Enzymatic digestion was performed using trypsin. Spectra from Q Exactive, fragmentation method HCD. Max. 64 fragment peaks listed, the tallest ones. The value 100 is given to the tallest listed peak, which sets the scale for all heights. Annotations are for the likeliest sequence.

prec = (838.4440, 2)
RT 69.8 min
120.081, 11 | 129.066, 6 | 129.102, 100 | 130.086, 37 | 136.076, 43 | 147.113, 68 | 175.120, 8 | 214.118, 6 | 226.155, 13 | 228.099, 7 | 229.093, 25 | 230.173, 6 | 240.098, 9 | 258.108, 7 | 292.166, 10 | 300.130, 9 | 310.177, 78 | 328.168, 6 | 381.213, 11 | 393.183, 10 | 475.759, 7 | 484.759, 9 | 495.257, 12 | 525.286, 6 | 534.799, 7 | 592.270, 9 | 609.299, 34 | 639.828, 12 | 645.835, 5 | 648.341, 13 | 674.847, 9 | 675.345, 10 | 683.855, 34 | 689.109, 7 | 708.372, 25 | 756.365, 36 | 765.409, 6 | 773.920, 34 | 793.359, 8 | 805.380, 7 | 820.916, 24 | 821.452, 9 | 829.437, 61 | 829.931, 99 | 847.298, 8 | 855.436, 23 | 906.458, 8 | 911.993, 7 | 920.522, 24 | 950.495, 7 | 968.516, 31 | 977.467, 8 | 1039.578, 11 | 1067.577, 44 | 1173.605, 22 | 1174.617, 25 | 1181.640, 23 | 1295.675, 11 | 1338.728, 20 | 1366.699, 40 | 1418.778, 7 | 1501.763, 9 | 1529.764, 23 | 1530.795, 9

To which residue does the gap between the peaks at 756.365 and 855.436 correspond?
The interval measures 99.071 and matches valine (V), residue mass 99.068.

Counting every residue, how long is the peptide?
15 residues long.

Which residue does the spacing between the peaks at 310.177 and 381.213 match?
With a residue mass of 71.037, alanine (A) matches the gap of 71.036.

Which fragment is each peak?
147.113  y1
310.177  y2
381.213  y3
495.257  y4
609.299  y5
708.372  y6
821.452  y7
920.522  y8
1418.778  y13
773.920  y14(2+)
258.108  b2
756.365  b7
855.436  b8
968.516  b9
484.759  b9(2+)
1067.577  b10
1181.640  b11
1295.675  b12
648.341  b12(2+)
1366.699  b13
683.855  b13(2+)
1529.764  b14
129.102  y1-18
130.086  y1-17
292.166  y2-18
592.270  y5-17
765.409  y14-17(2+)
240.098  b2-18
950.495  b9-18
475.759  b9-18(2+)
525.286  b10-18(2+)
639.828  b12-17(2+)
674.847  b13-18(2+)
675.345  b13-17(2+)
829.437  parent-18(2+)
829.931  parent-17(2+)
214.118  internal VN
229.093  internal NN
300.130  internal NNA
136.076  immonium Y

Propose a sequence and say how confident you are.
#1 EQGGRLDVLVNNAYK, probability 0.99

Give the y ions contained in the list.
y1, y2, y3, y4, y5, y6, y7, y8, y13 and y14.

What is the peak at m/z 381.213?
The ion observed at m/z 381.213 is y3. It represents the last 3 residues (AYK), charge 1+.

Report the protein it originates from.
Dehydrogenase/reductase SDR family member 1 (NEMVEDRAFT_v1g172704, A7SP30), residues 84 to 98.

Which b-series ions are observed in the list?
b2, b7, b8, b9, b10, b11, b12, b13 and b14.